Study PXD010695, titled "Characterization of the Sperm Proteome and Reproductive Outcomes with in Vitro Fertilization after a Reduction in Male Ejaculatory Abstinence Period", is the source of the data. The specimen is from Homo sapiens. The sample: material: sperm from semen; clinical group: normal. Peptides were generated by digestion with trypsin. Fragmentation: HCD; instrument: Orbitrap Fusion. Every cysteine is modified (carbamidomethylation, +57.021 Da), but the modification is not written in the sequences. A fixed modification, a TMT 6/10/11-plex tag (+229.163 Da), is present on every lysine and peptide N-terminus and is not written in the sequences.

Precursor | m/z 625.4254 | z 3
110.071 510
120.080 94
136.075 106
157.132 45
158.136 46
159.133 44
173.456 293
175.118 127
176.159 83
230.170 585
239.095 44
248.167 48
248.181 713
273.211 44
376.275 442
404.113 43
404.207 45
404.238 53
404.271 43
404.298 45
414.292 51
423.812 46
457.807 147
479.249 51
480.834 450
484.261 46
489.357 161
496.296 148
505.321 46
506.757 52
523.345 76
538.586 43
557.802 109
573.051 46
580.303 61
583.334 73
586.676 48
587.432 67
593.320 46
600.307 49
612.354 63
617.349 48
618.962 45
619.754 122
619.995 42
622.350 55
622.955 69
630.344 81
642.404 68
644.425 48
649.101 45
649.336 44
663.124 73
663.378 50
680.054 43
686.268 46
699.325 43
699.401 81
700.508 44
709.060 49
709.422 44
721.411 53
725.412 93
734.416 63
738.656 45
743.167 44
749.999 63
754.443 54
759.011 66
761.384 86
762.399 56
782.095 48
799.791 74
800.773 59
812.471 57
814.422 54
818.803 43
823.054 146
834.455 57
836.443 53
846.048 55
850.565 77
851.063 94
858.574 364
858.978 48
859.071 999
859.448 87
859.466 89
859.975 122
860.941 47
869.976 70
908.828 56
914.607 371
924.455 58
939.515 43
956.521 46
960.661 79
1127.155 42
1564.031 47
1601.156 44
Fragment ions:
m/z 230.170: cleaved tag
m/z 480.834: y4^2
m/z 376.275: y1
m/z 914.607: b4
m/z 457.807: b4^2
m/z 619.754: parent-17^3
m/z 960.661: y4
m/z 587.432: b1
m/z 749.999: b7^2
m/z 644.425: y7^2
m/z 423.812: y3^2
m/z 700.508: b2
Peptide: KIVDNLKK, probability 95%
Monoisotopic mass: 1873.2536 Da; Protein match: Cilia- and flagella-associated protein 44 (CFAP44, Q96MT7); Position in protein: 1571-1578; Taxon: Homo sapiens; Order not shown by the fragments: V3-D4, L6-K7